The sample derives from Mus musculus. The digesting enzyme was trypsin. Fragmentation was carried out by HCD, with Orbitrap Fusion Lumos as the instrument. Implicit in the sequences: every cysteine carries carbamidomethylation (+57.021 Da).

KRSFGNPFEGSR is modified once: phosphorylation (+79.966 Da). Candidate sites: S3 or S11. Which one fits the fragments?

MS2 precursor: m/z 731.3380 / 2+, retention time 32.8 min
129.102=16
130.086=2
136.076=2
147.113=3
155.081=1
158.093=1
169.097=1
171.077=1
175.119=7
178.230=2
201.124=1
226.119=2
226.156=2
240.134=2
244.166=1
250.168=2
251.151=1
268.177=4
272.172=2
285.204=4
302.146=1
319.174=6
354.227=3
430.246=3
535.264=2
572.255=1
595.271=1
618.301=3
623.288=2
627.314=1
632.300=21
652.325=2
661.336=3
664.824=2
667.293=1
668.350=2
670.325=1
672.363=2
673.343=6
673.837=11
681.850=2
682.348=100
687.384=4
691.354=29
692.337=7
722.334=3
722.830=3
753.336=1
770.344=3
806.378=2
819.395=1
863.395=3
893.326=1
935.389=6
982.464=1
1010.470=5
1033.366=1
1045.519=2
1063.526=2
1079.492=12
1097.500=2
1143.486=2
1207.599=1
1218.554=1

Site: S3. Peptide: KRS(ph)FGNPFEGSR. y3 at 319.174, y6 at 692.337 and y9 at 1010.470 will fit S3 but will not fit S11.

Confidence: almost certain
Matched peaks: 158.093 (y1-NH3) | 175.119 (y1) | 268.177 (b2-NH3) | 285.204 (b2) | 302.146 (y3-NH3) | 319.174 (y3) | 354.227 (b3-H3PO4) | 572.255 (b9(2+)) | 618.301 (y11-H3PO4(2+)) | 667.293 (y11(2+)) | 672.363 (b6-H3PO4) | 682.348 (parent-H3PO4(2+)) | 692.337 (y6) | 722.334 (parent-H2O(2+)) | 722.830 (parent-NH3(2+)) | 770.344 (b6) | 806.378 (y7) | 863.395 (y8) | 1010.470 (y9) | 1045.519 (b9-H3PO4) | 1079.492 (y10-H3PO4) | 1143.486 (b9)